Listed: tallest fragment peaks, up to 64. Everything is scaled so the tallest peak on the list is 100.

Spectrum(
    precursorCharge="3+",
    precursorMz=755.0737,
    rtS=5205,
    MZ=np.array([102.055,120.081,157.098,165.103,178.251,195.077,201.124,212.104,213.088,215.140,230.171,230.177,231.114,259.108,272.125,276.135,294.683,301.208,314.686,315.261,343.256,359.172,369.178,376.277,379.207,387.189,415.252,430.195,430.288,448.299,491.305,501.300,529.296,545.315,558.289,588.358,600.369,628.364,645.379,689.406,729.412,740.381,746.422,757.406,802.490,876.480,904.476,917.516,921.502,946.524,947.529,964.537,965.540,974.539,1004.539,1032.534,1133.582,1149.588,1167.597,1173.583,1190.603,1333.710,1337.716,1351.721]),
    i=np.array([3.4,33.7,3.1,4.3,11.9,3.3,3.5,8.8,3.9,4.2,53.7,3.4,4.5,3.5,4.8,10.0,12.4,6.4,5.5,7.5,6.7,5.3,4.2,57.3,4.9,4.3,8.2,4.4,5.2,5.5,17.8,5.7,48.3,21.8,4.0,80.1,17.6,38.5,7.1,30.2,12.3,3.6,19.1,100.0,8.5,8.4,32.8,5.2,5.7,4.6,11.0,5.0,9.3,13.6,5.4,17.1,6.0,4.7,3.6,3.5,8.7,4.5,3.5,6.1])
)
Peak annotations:
y_1: 376.277
y_2: 491.305
y_3: 588.358
y_3++: 294.683
y_4: 689.406
y_5: 802.490
y_6: 917.516
y_7: 974.539
b_1: 301.208
b_2: 415.252
b_3: 529.296
b_4: 628.364
b_5: 757.406
b_6: 904.476
b_7: 1032.534
b_8: 1133.582
b_9: 1190.603
b_5-NH3: 740.381
b_9-NH3: 1173.583
a_3: 501.300
a_4: 600.369
a_5: 729.412
a_6: 876.480
a_7: 1004.539
int GV: 157.098
int PD: 213.088
int IT: 215.140
int VGD: 272.125
int FQ: 276.135
int GDIT: 387.189
E immonium: 102.055
F immonium: 120.081
cleaved tag: 230.171
Assignment: (tmt)-ANNVEFQTGVGDITPDK(tmt) - secure
Elemental formula: C93[13C]8H161N23[15N]2O33
Theoretical neutral mass: 2262.1898 Da
Precursor mass error: +4.2 ppm
Cleavages seen: 16 of 16
From protein: Putative cell wall binding repeat 2-containing protein (Dhaf_4483, B8FWI6)
Position in protein: 442-458
Organism: Desulfitobacterium hafniense
Termini: one end was not made by the enzyme

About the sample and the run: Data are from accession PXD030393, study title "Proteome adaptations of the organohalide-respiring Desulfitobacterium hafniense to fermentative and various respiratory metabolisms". Species: Desulfitobacterium hafniense DCB-2. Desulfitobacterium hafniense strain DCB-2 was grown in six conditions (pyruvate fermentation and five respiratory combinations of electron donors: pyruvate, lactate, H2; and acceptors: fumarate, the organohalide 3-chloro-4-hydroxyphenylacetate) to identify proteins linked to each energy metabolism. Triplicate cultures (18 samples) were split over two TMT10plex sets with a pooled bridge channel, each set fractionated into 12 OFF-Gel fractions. The sample: strain: DCB-2; material: cells; extract: OFF-Gel peptide fraction; fraction: 01. The protease here was trypsin. Spectra were acquired by HCD fragmentation; the instrument was Orbitrap Fusion Lumos.